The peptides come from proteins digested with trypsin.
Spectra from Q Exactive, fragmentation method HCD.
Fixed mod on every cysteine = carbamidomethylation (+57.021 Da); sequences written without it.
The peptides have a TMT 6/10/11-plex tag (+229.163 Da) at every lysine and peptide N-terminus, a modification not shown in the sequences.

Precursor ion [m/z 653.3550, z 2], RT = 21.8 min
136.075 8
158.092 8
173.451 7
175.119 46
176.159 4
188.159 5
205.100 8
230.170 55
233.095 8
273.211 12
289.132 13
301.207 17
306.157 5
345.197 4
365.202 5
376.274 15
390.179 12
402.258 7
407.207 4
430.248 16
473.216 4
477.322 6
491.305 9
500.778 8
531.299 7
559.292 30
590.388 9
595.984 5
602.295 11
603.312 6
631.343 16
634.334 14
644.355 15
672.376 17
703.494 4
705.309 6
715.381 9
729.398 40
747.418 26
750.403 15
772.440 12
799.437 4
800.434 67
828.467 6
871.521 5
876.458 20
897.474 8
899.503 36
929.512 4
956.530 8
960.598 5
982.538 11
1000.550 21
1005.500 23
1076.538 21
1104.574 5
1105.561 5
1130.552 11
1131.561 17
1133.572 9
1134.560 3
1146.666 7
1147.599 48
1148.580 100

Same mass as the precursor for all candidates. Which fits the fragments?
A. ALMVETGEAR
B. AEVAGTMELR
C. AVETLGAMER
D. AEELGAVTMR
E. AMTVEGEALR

D; AEELGAVTMR.

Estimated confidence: 0.99
Interpreted peaks: 158.092 is y1-17, 175.119 is y1, 205.100 is TM-28 internal, 230.170 is tag ion, 233.095 is TM internal, 273.211 is a1, 289.132 is y2-17, 301.207 is b1, 306.157 is y2, 390.179 is y3-17, 402.258 is a2, 407.207 is y3, 430.248 is b2, 531.299 is a3, 559.292 is b3, 634.334 is y6, 644.355 is prec-18(2+), 672.376 is b4, 729.398 is b5, 747.418 is y7, 772.440 is a6, 800.434 is b6, 876.458 is y8, 899.503 is b7, 982.538 is b8-18, 1000.550 is b8, 1005.500 is y9